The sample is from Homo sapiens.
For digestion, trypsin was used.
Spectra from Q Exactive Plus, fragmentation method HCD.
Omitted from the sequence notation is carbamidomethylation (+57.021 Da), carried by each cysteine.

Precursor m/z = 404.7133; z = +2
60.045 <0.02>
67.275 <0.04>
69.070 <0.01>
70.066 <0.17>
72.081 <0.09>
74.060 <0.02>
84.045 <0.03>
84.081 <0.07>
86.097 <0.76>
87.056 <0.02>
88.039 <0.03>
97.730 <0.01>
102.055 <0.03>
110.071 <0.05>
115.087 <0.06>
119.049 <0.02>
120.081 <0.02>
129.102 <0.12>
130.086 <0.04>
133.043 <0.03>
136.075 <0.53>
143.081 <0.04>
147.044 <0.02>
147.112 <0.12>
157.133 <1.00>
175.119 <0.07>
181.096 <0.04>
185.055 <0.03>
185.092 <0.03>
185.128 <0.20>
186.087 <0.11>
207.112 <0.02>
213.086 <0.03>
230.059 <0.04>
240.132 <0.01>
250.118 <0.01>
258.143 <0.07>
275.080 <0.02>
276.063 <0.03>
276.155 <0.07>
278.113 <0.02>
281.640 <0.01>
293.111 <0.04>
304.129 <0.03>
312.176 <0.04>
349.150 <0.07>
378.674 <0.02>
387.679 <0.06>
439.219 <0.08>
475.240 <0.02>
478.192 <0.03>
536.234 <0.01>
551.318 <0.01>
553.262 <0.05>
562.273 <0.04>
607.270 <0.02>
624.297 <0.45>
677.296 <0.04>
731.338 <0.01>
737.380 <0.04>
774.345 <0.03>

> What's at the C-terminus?
Lysine, symbol K.

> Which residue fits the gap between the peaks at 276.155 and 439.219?
The separation is 163.064, consistent with tyrosine (Y) at residue mass 163.063.

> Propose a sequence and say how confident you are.
AIANYEK
ID confidence: almost certain

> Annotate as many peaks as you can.
147.112	y1
276.155	y2
439.219	y3
553.262	y4
624.297	y5
737.380	y6
185.128	b2
129.102	y1-H2O
130.086	y1-NH3
258.143	y2-H2O
536.234	y4-NH3
607.270	y5-NH3
157.133	a2
186.087	int. AN
250.118	int. NY-CO
278.113	int. NY
293.111	int. YE
349.150	int. ANY
478.192	int. ANYE
84.045	immonium E-H2O
84.081	immonium K-NH3
86.097	immonium L/I
87.056	immonium N
102.055	immonium E
136.075	immonium Y